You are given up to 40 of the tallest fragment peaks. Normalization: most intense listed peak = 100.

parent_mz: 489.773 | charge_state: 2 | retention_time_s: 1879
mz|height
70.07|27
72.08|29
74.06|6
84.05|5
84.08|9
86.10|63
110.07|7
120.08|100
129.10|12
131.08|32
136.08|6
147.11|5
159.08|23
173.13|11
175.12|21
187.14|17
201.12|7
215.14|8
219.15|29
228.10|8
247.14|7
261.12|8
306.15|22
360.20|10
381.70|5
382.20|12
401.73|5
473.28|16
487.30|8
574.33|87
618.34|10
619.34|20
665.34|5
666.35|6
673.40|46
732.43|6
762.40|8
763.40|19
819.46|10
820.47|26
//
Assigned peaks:
120.08  Imm-F
574.33  y5
86.10  Imm-L/I
673.40  y6
131.08  a2
219.15  int(FV-CO)
72.08  Imm-V
820.47  y7
159.08  b2
306.15  b3
175.12  y1
619.34  b6
187.14  int(TL-CO)
473.28  y4
173.13  int(VT-CO)
360.20  y3
215.14  int(TL)
201.12  int(VT)
247.14  int(FV)
74.06  Imm-T
401.73  y7-H2O^2+
Interpretation: SAFVTLNAR
Probability correct: 99%
Share of listed intensity explained: 77%
Backbone bonds with an ion: 6 of 8
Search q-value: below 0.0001
Precursor neutral mass: 977.531 Da

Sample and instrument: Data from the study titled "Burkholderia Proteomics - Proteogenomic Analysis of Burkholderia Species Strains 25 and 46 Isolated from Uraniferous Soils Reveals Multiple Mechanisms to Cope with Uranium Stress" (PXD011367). The specimen is from Burkholderia sp. H5.7(2011). Conditions of this sample: strain: SRS-46; genome: SAMN08567954; material: cells; treatment: untreated (no uranium); dose: 0 µM uranium; time: 1 day; medium: 4 M medium with 0.04% yeast extract. Protease for the digest: trypsin. Data were collected on Q Exactive.